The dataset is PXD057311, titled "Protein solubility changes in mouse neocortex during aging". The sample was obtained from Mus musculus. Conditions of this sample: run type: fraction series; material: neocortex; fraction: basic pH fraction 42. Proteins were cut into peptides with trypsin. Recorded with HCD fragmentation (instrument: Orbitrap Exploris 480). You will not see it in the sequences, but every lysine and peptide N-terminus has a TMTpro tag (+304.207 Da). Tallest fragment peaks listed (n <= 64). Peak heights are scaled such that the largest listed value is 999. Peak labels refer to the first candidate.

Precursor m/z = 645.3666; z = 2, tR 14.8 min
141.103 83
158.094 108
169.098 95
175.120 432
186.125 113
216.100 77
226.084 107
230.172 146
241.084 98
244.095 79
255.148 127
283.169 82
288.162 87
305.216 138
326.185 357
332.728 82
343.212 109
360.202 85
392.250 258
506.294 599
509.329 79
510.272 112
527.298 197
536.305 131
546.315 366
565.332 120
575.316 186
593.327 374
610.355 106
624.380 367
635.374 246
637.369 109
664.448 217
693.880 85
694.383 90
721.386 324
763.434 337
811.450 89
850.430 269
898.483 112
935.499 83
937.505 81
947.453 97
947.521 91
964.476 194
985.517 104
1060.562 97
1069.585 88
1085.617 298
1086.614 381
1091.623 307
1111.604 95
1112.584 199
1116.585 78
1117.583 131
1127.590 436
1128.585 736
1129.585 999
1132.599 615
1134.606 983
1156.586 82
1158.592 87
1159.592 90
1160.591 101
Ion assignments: y(1)-NH3 = 158.094, y(1) = 175.120, y(5)-H2O++ = 255.148, intact tag = 305.216, y(3)-NH3 = 326.185, y(3) = 343.212, b(1) = 392.250, y(5)-NH3 = 510.272, y(5) = 527.298, b(3) = 536.305, b(4) = 635.374, b(5) = 763.434, y(8) = 811.450, y(9) = 898.483, b(7) = 947.521
Interpretation: SSGVQPSPAR - very high
Mass error: +9.8 ppm
Explained intensity: 21%
Source protein: Disabled homolog 2-interacting protein (Dab2ip, Q3UHC7)
Species: Mus musculus
Neutral mass: 1288.719 Da